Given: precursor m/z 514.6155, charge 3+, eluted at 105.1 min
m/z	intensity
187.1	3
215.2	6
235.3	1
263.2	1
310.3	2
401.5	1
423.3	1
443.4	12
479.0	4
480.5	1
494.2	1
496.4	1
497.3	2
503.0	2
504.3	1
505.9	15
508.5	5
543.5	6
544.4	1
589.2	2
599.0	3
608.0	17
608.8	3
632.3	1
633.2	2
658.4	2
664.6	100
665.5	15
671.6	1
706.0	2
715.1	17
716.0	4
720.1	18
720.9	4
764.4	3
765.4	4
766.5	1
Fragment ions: 187.1 [a2], 215.2 [b2], 310.3 [b3-H2O], 443.4 [y8^2+ or y12^3+], 479.0 [y9^2+], 543.5 [y10^2+], 599.0 [y11-H2O^2+], 608.0 [y11^2+], 658.4 [y5], 664.6 [y12^2+], 715.1 [y13^2+]
Shortlist:
1. LTIEEAGGIFNIHK (secure, 99%)
Modified residues: none | Elemental formula: C70H112N18O21 | Share of listed intensity explained: 65% | Bonds covered: 6 of 13 | Stretches of unproven order: A6-I9, F10-K14

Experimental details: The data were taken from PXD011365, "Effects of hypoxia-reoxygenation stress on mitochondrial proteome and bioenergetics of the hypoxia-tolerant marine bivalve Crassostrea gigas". Organism(s): Magallana gigas. Enzymatic digestion was performed using trypsin. Fragmentation technique: CID. Fragment masses are of low resolution, good to about 0.5 m/z.